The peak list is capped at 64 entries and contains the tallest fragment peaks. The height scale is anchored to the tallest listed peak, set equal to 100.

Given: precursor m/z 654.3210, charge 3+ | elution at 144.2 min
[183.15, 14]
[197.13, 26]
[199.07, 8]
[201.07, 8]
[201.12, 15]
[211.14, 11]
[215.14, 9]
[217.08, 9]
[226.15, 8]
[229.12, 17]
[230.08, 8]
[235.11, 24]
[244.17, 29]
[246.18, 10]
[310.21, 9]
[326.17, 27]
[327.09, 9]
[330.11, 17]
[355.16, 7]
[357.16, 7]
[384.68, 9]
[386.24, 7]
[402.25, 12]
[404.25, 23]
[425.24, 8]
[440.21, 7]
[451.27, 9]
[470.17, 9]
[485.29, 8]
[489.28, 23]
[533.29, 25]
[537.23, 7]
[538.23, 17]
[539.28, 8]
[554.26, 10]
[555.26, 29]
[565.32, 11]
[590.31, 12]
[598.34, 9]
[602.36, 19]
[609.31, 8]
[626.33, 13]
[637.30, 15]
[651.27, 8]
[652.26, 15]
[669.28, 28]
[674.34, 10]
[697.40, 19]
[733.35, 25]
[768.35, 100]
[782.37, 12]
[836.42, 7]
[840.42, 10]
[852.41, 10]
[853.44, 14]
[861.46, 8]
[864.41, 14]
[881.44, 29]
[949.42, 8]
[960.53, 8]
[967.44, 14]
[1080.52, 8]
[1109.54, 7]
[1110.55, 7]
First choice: VPLDNNDLIDTW[+31.9898]EGTVK
How sure: 0.90
Could also be: -
Modifications: dioxidation on W12 | Chemical formula: C85H133N21O32 | Monoisotopic mass: 1959.9426 Da | Bond coverage: 11 of 16 | From protein: Bacteriochlorophyll a protein (fmoA, Q46393) | Location: 152-168 | Protein's organism: Chlorobaculum tepidum | Precursor neutral mass: 1959.941 Da
Assigned peaks:
m/z 768.35: b7
m/z 881.44: b8
m/z 669.28: int(PLDNND)
m/z 326.17: int(PLD)
m/z 197.13: b2
m/z 733.35: y6-H2O
m/z 533.29: y5
m/z 404.25: y4
m/z 853.44: a8
m/z 864.41: b8-NH3
m/z 967.44: y8
m/z 852.41: y7
m/z 554.26: int(PLDNN)
m/z 246.18: y2
m/z 310.21: b3
m/z 425.24: b4
m/z 539.28: b5
m/z 1080.52: y9
m/z 949.42: y8-H2O
m/z 1110.55: b10+i
m/z 386.24: y4-H2O
m/z 1109.54: b10
m/z 440.21: int(PLDN)

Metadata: The sample analysed here came from Chlorobaculum tepidum TLS. Cleaved with trypsin. Note that fragmentation was by HCD.